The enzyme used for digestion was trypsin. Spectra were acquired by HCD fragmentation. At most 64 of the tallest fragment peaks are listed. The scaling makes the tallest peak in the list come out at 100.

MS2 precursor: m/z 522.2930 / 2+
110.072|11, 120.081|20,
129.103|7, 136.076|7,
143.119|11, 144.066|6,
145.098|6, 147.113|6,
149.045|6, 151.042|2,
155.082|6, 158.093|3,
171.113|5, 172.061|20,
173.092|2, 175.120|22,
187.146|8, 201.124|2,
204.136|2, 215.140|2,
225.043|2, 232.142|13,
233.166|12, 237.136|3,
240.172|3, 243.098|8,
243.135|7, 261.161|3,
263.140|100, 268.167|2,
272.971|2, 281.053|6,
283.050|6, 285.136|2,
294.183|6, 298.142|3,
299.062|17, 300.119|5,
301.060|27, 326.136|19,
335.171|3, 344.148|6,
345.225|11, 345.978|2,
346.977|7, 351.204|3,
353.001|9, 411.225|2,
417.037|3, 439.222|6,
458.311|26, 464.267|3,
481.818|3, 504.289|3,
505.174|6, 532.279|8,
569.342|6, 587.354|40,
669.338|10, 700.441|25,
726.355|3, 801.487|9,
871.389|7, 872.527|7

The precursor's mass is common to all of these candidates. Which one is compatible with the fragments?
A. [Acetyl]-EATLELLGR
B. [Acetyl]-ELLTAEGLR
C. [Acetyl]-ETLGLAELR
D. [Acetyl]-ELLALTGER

[Acetyl]-EATLELLGR, labeled A. For the b and y ions, the match counts are 12 for A, 4 for B, 3 for C and 3 for D.

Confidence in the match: secure
Assignments:
* 144.066 = a1
* 158.093 = y1-NH3
* 172.061 = b1
* 175.120 = y1
* 232.142 = y2
* 243.098 = b2
* 294.183 = y5++
* 326.136 = b3-H2O
* 344.148 = b3
* 345.225 = y3
* 439.222 = b4-H2O
* 458.311 = y4
* 569.342 = y5-H2O
* 587.354 = y5
* 700.441 = y6
* 801.487 = y7
* 872.527 = y8